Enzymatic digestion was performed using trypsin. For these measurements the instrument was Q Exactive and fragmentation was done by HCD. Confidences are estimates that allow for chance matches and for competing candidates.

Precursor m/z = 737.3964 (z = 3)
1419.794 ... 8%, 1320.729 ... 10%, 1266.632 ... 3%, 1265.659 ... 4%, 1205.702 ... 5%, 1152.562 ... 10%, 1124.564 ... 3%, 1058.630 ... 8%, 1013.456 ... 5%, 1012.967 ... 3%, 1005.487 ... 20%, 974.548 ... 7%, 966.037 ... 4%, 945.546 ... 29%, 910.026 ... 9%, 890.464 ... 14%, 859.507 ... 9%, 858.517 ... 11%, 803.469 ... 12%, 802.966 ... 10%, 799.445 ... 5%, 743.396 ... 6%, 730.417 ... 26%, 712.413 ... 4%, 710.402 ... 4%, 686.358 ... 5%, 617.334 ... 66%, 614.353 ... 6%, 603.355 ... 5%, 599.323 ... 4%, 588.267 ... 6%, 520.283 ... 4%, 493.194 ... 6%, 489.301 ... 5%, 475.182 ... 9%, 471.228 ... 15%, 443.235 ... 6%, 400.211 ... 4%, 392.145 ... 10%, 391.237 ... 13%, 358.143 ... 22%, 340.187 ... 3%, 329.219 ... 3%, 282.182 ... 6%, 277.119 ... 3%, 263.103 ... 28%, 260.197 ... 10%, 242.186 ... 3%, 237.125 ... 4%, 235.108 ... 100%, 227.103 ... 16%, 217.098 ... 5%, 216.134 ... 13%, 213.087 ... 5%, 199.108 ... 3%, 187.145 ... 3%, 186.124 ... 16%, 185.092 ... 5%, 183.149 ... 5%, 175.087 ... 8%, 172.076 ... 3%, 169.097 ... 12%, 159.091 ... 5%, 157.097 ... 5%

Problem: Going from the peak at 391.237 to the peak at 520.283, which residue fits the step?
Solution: gap=129.046; residue=glutamate (E); residue mass=129.043

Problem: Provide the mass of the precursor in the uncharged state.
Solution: Neutral mass: 2209.167 Da; formula: (m/z − 1.00728) × 3.

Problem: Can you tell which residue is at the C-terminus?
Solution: K, lysine.

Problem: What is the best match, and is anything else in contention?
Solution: DFETLK[Carbamidomethyl]VDFLSKLPEMLK (very likely)

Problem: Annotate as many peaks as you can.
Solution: 260.20 -> y2 +LK, 391.24 -> y3 +M, 520.28 -> y4 +E, 617.33 -> y5 +P, 730.42 -> y6 +L, 858.52 -> y7 +K, 945.55 -> y8 +S, 1058.63 -> y9 +L, 1205.70 -> y10 +F, 603.36 -> y10^2, 1320.73 -> y11 +D, 1419.79 -> y12 +V, 710.40 -> y12^2, 802.97 -> y13^2 +K[Carbamidomethyl], 859.51 -> y14^2 +L, 910.03 -> y15^2 +T, 974.55 -> y16^2 +E, 263.10 -> b2 +DF, 392.15 -> b3 +E, 493.19 -> b4 +T, 890.46 -> b7 +LK[Carbamidomethyl]V, 1005.49 -> b8 +D, 1152.56 -> b9 +F, 242.19 -> y2-18, 599.32 -> y5-18, 712.41 -> y6-18, 966.04 -> y16-17^2, 475.18 -> b4-18, 588.27 -> b5-18, 235.11 -> a2, 1124.56 -> a9, 199.11 -> int PE-28, 216.13 -> int SK, 227.10 -> int PE, 277.12 -> int FE, 329.22 -> int LSK, 340.19 -> int LPE, 358.14 -> int PEM, 471.23 -> int LPEM, 803.47 -> y13^2 iso1

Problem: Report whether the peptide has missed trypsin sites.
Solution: Count: 1. Location: after K12.